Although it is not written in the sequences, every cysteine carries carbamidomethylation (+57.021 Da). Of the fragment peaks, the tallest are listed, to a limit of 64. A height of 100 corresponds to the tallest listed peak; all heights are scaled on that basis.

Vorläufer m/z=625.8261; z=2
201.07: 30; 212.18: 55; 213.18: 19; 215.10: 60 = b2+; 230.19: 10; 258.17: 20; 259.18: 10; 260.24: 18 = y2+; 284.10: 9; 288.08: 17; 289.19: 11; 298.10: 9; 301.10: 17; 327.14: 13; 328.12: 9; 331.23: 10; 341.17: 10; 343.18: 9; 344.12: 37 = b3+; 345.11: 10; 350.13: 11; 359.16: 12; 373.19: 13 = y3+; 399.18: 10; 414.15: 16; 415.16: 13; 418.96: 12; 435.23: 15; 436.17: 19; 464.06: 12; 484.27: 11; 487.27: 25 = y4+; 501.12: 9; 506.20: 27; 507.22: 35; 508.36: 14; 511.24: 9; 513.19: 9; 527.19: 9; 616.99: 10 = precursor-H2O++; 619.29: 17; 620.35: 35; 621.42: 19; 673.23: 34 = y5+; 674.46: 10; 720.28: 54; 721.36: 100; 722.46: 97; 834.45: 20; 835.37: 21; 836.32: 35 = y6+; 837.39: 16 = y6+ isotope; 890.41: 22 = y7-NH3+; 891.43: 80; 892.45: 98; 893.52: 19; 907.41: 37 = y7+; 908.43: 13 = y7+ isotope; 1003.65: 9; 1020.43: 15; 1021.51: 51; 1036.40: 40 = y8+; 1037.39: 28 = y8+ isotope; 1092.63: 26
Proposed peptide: DVEAYWNILK (secure)
Modifications: none
Chemical formula: C59H87N13O17
Calculated monoisotopic mass: 1249.6343 Da
Precursor error: +2.7 ppm
Bond coverage: 7 of 9
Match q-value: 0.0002
Observed mass: 1249.638 Da

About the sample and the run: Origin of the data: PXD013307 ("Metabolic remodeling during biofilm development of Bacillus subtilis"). The sample is from Bacillus subtilis subsp. subtilis NCIB 3610 = ATCC 6051 = DSM 10. Recorded for this sample: strain: NCIB 3610; material: pellicle biofilm cells; time: 28 h. The protease here was trypsin. MS2 fragmentation method: HCD. Fragment tolerance: 0.5 m/z.